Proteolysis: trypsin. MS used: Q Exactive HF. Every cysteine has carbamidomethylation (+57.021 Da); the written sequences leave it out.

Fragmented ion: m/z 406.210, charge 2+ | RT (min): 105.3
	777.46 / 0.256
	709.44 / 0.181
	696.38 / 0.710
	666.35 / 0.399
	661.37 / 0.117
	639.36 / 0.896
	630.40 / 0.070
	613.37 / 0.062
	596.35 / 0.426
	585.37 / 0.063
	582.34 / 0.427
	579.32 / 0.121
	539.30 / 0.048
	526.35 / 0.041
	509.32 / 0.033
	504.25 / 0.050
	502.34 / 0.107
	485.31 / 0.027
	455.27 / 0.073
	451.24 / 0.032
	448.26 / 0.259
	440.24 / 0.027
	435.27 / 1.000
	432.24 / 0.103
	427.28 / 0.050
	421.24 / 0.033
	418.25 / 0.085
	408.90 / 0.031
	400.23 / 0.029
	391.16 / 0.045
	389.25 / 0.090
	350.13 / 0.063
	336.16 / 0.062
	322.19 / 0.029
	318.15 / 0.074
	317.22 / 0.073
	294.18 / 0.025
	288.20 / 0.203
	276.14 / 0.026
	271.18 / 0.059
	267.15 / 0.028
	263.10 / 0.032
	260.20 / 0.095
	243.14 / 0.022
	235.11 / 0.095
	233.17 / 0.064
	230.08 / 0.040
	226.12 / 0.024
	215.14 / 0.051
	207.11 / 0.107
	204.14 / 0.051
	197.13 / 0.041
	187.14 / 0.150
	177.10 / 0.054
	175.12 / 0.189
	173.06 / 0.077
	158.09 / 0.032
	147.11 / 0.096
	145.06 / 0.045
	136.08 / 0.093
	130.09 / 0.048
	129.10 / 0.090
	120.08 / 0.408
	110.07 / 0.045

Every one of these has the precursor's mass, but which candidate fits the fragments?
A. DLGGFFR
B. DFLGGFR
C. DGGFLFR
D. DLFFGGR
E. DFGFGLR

Answer C: DGGFLFR. Matched b and y ions by option: 3 for A, 4 for B, 8 for C, 2 for D and 4 for E.

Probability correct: 0.99
Ion assignments: 435.27 y3 | 639.36 y5 | 696.38 y6 | 582.34 y4 | 120.08 imm(F) | 175.12 y1 | 418.25 y3-NH3 | 173.06 b2 | 145.06 a2 | 230.08 b3 | 158.09 y1-NH3 | 322.19 y2